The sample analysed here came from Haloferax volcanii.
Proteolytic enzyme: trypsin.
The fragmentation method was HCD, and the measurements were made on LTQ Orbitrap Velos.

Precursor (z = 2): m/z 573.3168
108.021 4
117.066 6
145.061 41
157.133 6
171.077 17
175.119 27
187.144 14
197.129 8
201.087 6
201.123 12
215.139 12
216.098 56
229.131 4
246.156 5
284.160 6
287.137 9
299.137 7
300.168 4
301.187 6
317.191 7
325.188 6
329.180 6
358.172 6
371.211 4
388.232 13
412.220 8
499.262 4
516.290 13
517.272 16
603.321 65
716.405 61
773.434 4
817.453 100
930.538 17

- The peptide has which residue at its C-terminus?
  R = arginine.

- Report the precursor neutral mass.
  The expression (m/z − 1.00728) × 2 evaluates to 1144.619 Da.

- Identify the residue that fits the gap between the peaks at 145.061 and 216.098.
  The residue mass of alanine (A) is 71.037, which matches the gap of 71.037.

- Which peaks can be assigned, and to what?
  117.066: a2; 145.061: b2; 175.119: y1; 187.144: int(LT-CO); 197.129: int(LT-H2O); 201.123: int(LS); 215.139: int(LT); 216.098: b3; 229.131: y2-NH3; 246.156: y2; 287.137: int(SQA); 300.168: y3-NH3; 301.187: a4; 317.191: y3; 329.180: b4; 358.172: int(SQAA); 388.232: y4; 412.220: b5-H2O; 499.262: y5-NH3; 516.290: y5; 603.321: y6; 716.405: y7; 817.453: y8; 930.538: y9

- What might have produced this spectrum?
  SGALTLSQAAAR
Match confidence: 0.99
Also possible: none close

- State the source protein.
  UPF0175 family protein (FQA18_07625, A0A558GBV0), residues 15 to 26.